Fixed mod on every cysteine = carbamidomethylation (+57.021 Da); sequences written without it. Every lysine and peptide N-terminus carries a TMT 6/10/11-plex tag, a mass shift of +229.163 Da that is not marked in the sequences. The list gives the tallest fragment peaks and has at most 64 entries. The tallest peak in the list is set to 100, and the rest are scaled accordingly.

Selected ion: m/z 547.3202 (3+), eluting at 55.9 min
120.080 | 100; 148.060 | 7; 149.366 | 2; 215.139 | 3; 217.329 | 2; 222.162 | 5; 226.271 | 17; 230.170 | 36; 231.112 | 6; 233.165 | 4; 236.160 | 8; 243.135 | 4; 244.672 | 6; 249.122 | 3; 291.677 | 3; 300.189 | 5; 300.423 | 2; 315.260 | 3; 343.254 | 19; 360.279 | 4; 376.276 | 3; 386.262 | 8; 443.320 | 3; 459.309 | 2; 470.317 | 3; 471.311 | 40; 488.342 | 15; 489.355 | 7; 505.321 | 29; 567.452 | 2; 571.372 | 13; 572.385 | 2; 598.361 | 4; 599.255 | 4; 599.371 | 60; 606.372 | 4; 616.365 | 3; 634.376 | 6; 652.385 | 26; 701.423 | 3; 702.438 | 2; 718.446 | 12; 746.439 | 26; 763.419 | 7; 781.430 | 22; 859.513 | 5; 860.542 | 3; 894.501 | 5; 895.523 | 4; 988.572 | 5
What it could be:
  LQQFLEFKE | confident
Formula: C72[13C]8H124N14[15N]2O20; Mass error: +0.0 ppm; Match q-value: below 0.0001; Protein: Nucleoporin NDC1 (NDC1, Q9BTX1); Precursor neutral mass: 1638.939 Da
Fragment assignments:
| m/z | ion |
|---|---|
| 120.080 | immonium F |
| 148.060 | y1 |
| 215.139 | LE-CO internal |
| 230.170 | tag ion |
| 243.135 | LE internal |
| 315.260 | a1 |
| 343.254 | b1 |
| 443.320 | a2 |
| 471.311 | b2 |
| 505.321 | y2 |
| 571.372 | a3 |
| 599.371 | b3 |
| 634.376 | y3-H2O |
| 652.385 | y3 |
| 718.446 | a4 |
| 746.439 | b4 |
| 763.419 | y4-H2O |
| 781.430 | y4 |
| 859.513 | b5 |
| 988.572 | b6 |

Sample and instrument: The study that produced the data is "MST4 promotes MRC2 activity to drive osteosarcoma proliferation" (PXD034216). Material from Homo sapiens was analysed. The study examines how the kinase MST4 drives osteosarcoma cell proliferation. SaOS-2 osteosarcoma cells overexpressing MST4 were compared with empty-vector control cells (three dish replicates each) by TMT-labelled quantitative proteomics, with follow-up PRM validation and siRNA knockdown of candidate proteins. Sample details: strain: SaOS-2; material: osteosarcoma cells; tmt mix: MST4 overexpression and empty vector control, three replicates each. Digested with trypsin. Mass spectrometer: Orbitrap Fusion. Fragmentation method: HCD.